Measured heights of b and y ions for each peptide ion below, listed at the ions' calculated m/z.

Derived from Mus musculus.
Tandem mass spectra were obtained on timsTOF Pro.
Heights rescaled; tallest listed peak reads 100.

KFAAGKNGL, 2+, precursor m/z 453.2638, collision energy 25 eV
<pre>
1) "347.208","78" b3+
2) "418.245","23" b4+
3) "431.261","80" y4+
4) "475.266","84" b5+
5) "488.283","46" y5+
6) "559.320","64" y6+
7) "603.361","35" b6+
8) "630.357","100" y7+
9) "774.426","23" b8+
10) "777.425","76" y8+
</pre>

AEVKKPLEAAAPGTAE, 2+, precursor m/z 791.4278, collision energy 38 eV
<pre>
1) "377.167","47" y4+
2) "428.250","46" b4+
3) "474.219","100" y5+
4) "545.257","36" y6+
5) "556.345","46" b5+
6) "616.294","18" y7+
7) "687.331","11" y8+
8) "766.482","19" b7+
9) "895.525","16" b8+
10) "929.457","15" y10+
11) "966.562","16" b9+
12) "1026.510","31" y11+
13) "1037.599","19" b10+
</pre>

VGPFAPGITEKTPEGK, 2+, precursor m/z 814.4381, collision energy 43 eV
<pre>
1) "401.218","12" b4+
2) "430.230","27" y4+
3) "472.255","100" b5+
4) "531.277","44" y5+
5) "626.330","33" b7+
6) "659.372","85" y6+
7) "739.414","53" b8+
8) "788.415","49" y7+
9) "889.463","61" y8+
</pre>